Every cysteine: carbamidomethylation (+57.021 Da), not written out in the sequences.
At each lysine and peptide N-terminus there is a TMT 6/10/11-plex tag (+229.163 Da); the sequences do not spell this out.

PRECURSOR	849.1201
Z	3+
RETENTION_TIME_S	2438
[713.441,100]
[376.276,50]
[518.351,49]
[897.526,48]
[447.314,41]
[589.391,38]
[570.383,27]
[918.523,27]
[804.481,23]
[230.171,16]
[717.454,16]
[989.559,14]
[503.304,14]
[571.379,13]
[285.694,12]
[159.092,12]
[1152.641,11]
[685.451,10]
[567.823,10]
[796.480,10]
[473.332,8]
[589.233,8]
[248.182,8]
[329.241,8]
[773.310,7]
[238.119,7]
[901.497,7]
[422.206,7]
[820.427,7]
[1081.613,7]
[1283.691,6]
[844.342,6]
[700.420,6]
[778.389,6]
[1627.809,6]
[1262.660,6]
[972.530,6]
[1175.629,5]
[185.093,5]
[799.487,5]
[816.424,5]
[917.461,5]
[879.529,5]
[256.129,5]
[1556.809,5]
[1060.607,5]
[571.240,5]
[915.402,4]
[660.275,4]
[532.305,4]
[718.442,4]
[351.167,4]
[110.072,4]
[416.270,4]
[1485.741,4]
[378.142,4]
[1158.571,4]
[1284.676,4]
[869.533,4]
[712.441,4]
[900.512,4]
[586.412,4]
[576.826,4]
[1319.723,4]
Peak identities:
m/z 376.28: y1 +K
m/z 447.31: y2 +A
m/z 518.35: y3 +A
m/z 589.39: y4 +A
m/z 717.45: y5 +Q
m/z 804.48: y6 +S
m/z 918.52: y7 +N
m/z 989.56: y8 +A
m/z 1060.61: y9 +A
m/z 1175.63: y10 +D
m/z 1262.66: y11 +S
m/z 329.24: b1 +V
m/z 416.27: b2 +S
m/z 503.30: b3 +S
m/z 713.44: b5 +PL
m/z 897.53: b7 +PS
m/z 1081.61: b9 +PS
m/z 1152.64: b10 +A
m/z 1283.69: b11 +M
m/z 1485.74: b13 +SD
m/z 1627.81: b15 +AA
m/z 571.38: y4-H2O
m/z 700.42: y5-NH3
m/z 900.51: y7-H2O
m/z 901.50: y7-NH3
m/z 972.53: y8-NH3
m/z 685.45: a5
m/z 869.53: a7
m/z 185.09: internal SP
m/z 238.12: internal PSA-H2O
m/z 256.13: internal PSA
m/z 589.23: internal PSAMSD
m/z 230.17: cleaved tag
Peptide call: VSSPLPSPSAMSDAANSQAAAK - 0.99
Mods: only the fixed ones; Intensity explained: 74%; Taxon: Rattus norvegicus; Observed mass: 2544.338 Da; Order not shown by the fragments: P4-L5, P6-S7, P8-S9

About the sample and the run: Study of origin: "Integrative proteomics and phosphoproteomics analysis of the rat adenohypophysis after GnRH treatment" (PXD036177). The sample was obtained from Rattus norvegicus. Sample conditions: material: adenohypophysis; multiplexed conditions: negative control and GnRH (gonadorelin) treated. Digestion enzyme: trypsin. MS2 spectra: HCD, acquired on Q Exactive HF.